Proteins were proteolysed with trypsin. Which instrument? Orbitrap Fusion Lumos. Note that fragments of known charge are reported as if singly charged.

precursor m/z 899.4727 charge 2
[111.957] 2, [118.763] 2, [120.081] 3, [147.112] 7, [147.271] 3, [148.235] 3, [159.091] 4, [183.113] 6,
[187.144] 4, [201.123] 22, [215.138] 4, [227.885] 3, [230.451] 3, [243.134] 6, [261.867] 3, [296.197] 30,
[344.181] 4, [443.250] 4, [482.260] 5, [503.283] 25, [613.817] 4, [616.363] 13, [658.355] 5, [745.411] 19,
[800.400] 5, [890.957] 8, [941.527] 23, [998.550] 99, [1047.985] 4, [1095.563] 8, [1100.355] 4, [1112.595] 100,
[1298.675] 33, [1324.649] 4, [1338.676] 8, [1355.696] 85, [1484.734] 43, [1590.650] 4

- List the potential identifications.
  VTIEGWNGPVEIDQIK
ID confidence: 0.99

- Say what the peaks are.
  [(147.112, "y1"), (159.091, "W immonium"), (183.113, "b2-H2O"), (187.144, "TI-CO internal"), (201.123, "b2"), (215.138, "TI internal"), (243.134, "IE internal"), (296.197, "b3-H2O"), (344.181, "TIE internal"), (443.250, "b4"), (482.260, "b5-H2O"), (503.283, "y4"), (616.363, "y5"), (745.411, "y6"), (800.400, "b7"), (890.957, "prec-NH3^2"), (941.527, "y8"), (998.550, "y9"), (1095.563, "y10-NH3"), (1112.595, "y10"), (1298.675, "y11"), (1338.676, "y12-NH3"), (1355.696, "y12"), (1484.734, "y13")]